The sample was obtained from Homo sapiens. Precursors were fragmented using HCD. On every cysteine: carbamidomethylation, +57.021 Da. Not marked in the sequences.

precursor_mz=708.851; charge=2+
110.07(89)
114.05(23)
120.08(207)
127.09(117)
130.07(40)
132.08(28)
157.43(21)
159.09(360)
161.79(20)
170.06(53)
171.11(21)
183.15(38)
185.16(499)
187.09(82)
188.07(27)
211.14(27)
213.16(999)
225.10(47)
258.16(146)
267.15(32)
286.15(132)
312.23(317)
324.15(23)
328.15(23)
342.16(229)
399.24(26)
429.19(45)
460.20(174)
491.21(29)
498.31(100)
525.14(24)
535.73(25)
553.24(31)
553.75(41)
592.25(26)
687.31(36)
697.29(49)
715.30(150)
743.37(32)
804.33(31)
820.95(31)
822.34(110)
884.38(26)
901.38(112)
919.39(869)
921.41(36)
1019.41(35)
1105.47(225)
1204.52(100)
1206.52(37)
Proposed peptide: VLVWPTEYSHW
Match confidence: 0.99
PTMs: none | Elemental formula: C70H93N15O17 | Monoisotopic mass: 1415.6874 Da | Matched intensity: 78% | Bonds covered: 7 of 10 | Stretches of unproven order: V1-L2, T6-E7, H10-W11
Fragment ions:
* 110.07 = imm H
* 159.09 = imm W
* 185.16 = a2
* 187.09 = y1-H2O
* 213.16 = b2
* 225.10 = SH internal
* 258.16 = VW-CO internal
* 286.15 = VW internal
* 312.23 = b3
* 324.15 = y2-H2O
* 328.15 = PTE internal
* 342.16 = y2
* 399.24 = LVW internal
* 429.19 = y3
* 460.20 = y7 2+
* 498.31 = b4
* 553.24 = y8 2+
* 592.25 = y4
* 804.33 = y6-H2O
* 822.34 = y6
* 901.38 = y7-H2O
* 919.39 = y7
* 1105.47 = y8